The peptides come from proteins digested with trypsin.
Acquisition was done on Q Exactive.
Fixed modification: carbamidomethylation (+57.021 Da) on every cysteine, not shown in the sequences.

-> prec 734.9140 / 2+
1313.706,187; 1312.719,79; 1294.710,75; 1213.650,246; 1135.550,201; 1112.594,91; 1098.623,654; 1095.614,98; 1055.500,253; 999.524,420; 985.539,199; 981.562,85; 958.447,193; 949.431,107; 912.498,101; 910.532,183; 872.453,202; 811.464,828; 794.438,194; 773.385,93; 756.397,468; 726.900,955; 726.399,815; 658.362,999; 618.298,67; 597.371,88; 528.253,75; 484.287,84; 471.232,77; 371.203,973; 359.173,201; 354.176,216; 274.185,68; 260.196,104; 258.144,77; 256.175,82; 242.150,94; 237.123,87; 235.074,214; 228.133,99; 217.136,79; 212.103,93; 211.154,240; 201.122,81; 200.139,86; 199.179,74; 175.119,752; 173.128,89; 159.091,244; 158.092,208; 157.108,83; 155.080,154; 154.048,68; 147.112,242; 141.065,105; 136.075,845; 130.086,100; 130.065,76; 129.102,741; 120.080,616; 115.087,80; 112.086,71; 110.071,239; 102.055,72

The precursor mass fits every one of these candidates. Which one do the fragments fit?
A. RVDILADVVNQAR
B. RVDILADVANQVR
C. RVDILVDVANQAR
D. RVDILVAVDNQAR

C, peptide RVDILVDVANQAR. How many b and y ions does each candidate match? 13 for A, 12 for B, 17 for C and 14 for D.

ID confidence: confident
Labelled peaks: 175.119 y1, 658.362 y6, 773.385 y7, 872.453 y8, 985.539 y9, 1098.623 y10, 1213.650 y11, 1312.719 y12, 256.175 b2, 371.203 b3, 484.287 b4, 597.371 b5, 811.464 b7, 910.532 b8, 981.562 b9, 1095.614 b10, 1294.710 b12, 157.108 y1-H2O, 158.092 y1-NH3, 471.232 y4-NH3, 354.176 b3-NH3, 794.438 b7-NH3, 726.399 precursor-NH3 2+, 112.086 Imm-R-NH3, 726.900 precursor-NH3 2+ isotope